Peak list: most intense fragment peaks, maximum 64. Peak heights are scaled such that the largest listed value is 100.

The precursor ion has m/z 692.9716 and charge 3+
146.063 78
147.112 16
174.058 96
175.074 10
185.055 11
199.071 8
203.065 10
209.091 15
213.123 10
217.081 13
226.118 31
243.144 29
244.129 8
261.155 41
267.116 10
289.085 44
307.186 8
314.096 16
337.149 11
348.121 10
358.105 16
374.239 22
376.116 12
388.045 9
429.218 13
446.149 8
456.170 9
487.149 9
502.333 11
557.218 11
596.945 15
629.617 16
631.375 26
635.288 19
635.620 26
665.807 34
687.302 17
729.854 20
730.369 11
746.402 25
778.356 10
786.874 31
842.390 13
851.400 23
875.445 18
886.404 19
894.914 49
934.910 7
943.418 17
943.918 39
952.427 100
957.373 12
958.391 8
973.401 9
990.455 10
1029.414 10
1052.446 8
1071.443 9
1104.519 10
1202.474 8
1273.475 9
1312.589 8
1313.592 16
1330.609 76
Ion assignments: 147.112 -> y1 +K | 261.155 -> y2 +N | 374.239 -> y3 +I | 502.333 -> y4 +K | 631.375 -> y5 +E | 746.402 -> y6 +D | 875.445 -> y7 +E | 1104.519 -> y9 +ND | 1330.609 -> y11 +PE | 665.807 -> y11^2 | 729.854 -> y12^2 +K | 786.874 -> y13^2 +N | 851.400 -> y14^2 +E | 894.914 -> y15^2 +S | 596.945 -> y15^3 | 952.427 -> y16^2 +D | 635.288 -> y16^3 | 174.058 -> b1 +[Acetyl]-M | 289.085 -> b2 +D | 376.116 -> b3 +S | 243.144 -> y2-H2O | 244.129 -> y2-NH3 | 307.186 -> y5-H2O^2 | 429.218 -> y7-H2O^2 | 1312.589 -> y11-H2O | 1313.592 -> y11-NH3 | 778.356 -> y13-NH3^2 | 842.390 -> y14-H2O^2 | 886.404 -> y15-NH3^2 | 943.418 -> y16-H2O^2 | 943.918 -> y16-NH3^2 | 358.105 -> b3-H2O | 487.149 -> b4-H2O | 146.063 -> a1 | 348.121 -> a3 | 185.055 -> internal-DS-H2O | 199.071 -> internal-SE-H2O | 203.065 -> internal-DS | 217.081 -> internal-SE | 446.149 -> internal-DSEN | 456.170 -> internal-PEND | 635.620 -> y16^3 iso1
Putative peptide: [Acetyl]-MDSENKPENDEDEKINK (confidence 0.99)
Modified residues: acetylation on the N-terminus | Formula: C83H133N23O37S | Calculated mass: 2075.8953 Da | Mass error: -1.1 ppm | Share of listed intensity explained: 81% | From protein: Zinc finger protein 407 (ZNF407, Q9C0G0) | Protein's organism: Homo sapiens | Measured neutral mass: 2075.893 Da | Stretches of unproven order: P7-E8, N9-D10

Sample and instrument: Organism of origin: Homo sapiens. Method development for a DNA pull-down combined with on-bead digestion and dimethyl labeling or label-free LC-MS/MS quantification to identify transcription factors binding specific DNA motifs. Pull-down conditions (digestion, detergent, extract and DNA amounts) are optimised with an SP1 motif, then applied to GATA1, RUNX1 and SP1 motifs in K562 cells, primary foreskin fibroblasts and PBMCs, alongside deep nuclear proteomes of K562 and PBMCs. The sample: strain: K562; treatment: none (nuclear proteome); extract: nuclear extract, FASP digest; method: label-free, SAX fractionation; fraction: SAX pH 3. Protease for the digest: trypsin. MS/MS fragmentation: HCD.